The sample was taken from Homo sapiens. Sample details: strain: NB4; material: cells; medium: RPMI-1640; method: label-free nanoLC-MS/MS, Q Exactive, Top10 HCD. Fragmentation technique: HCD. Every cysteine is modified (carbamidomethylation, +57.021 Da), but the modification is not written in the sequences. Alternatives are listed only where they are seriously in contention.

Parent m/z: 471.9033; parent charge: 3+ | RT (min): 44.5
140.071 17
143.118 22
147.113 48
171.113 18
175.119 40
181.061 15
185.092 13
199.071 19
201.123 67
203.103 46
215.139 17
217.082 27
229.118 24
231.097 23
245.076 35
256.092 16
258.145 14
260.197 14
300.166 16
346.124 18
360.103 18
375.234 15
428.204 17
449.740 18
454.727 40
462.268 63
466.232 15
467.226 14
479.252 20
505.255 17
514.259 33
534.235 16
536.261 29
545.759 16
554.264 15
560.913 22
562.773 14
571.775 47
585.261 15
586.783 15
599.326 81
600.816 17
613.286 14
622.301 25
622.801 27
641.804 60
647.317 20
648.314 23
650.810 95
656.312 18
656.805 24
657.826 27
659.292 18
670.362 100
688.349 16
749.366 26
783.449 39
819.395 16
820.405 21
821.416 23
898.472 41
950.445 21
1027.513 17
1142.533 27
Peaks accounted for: 175.12 = y(1) +R; 375.23 = y(3) +SI; 462.27 = y(4) +S; 599.33 = y(5) +H; 300.17 = y(5) 2+; 670.36 = y(6) +A; 783.45 = y(7) +L; 898.47 = y(8) +D; 449.74 = y(8) 2+; 1027.51 = y(9) +E; 514.26 = y(9) 2+; 1142.53 = y(10) +D; 571.78 = y(10) 2+; 622.30 = y(11) 2+ +T; 650.81 = y(12) 2+ +G; 171.11 = b(2) +IG; 505.26 = y(9)-H2O 2+; 562.77 = y(10)-H2O 2+; 613.29 = y(11)-H2O 2+; 641.80 = y(12)-H2O 2+; 143.12 = a(2); 466.23 = parent-NH3 3+; 199.07 = TD-H2O internal; 201.12 = SI internal; 217.08 = TD internal; 229.12 = DL internal; 245.08 = DE internal; 346.12 = TDE internal; 360.10 = DED internal; 622.80 = y(11) 2+ iso1
Plausible peptides:
1) IGTDEDLAHSSIR (very strong)
PTMs: none; Monoisotopic mass: 1412.6896 Da; Share of listed intensity explained: 60%; Bonds covered: 11 of 12; Neutral mass: 1412.688 Da